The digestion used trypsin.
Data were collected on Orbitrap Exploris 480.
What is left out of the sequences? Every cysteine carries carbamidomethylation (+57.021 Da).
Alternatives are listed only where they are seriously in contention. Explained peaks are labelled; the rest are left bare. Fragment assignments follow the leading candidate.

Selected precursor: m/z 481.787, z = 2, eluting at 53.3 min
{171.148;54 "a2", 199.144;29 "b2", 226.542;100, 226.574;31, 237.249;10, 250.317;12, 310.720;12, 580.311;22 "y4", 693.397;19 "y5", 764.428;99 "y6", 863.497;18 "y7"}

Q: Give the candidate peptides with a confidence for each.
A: VVALYLER [99%]

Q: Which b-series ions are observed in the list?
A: b2.

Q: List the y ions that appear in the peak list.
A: y4, y5, y6 and y7.

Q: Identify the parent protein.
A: DNA mismatch repair protein MutT (ENT72_02325, A0A7C4VWA2, Fervidobacterium pennivorans), residues 190 to 197; number of other genes with the same peptide: 1.